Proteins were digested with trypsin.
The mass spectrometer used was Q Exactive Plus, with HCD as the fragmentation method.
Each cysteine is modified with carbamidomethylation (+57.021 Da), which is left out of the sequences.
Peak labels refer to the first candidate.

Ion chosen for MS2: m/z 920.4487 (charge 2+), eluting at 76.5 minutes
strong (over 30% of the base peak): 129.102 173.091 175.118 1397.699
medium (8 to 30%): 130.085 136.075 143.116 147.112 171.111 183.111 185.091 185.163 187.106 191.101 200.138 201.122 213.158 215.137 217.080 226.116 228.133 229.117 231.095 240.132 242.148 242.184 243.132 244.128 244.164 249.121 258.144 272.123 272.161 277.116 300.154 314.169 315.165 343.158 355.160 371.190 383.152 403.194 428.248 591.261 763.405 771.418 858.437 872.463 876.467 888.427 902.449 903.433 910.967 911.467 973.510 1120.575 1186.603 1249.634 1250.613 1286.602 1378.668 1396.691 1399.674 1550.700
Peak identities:
- y2 +AT, 191.101
- y6, 591.261
- b2 +IK, 242.184
- b4 +EG, 428.248
- b7 +LTE, 771.418
- b8 +T, 872.463
- b9 +T, 973.510
- b10 +F, 1120.575
- b11 +E, 1249.634
- b12 +E, 1378.668
- b14 +DG, 1550.700
- y2-H2O, 173.091
- y3-H2O, 272.161
Sequence: IKEGLTETTFEEDGVAT
Probability: 99%
Precursor mass error: +2.3 ppm; Matched intensity: 19%; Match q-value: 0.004